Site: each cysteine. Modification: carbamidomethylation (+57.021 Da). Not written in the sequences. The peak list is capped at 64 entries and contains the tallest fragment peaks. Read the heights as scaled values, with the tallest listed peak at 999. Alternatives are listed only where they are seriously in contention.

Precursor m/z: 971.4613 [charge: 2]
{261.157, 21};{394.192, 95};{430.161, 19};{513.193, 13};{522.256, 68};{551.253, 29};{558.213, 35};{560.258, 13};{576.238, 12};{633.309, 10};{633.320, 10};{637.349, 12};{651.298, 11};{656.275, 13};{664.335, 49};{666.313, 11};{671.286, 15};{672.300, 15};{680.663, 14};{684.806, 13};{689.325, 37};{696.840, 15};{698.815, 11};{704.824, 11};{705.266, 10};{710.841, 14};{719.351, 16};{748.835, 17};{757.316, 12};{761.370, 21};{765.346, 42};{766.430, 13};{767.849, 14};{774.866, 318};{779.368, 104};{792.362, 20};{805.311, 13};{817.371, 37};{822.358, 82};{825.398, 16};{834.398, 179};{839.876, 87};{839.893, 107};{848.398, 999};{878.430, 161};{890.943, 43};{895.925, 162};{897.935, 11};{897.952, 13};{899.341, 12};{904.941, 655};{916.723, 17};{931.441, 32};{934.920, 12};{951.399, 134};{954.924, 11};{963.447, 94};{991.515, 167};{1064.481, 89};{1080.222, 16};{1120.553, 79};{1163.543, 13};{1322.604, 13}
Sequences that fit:
#1 LGEHNIDVVEGGEQFIDA [0.60]
Explained peaks:
  551.253 b5+
  664.335 b6+
  666.313 b13-H2O++
  779.368 b7+
  878.430 b8+
  1064.481 y10+
  1163.543 y11+

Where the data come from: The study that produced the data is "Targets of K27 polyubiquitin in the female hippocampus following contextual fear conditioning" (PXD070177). This one is from Rattus norvegicus. Sample conditions: strain: Sprague-Dawley; material: dorsal hippocampus CA1; extract: K27 polyubiquitin immunoprecipitation; sex: female. The peptides come from proteins digested with trypsin. Recorded on Bruker Daltonics timsTOF series.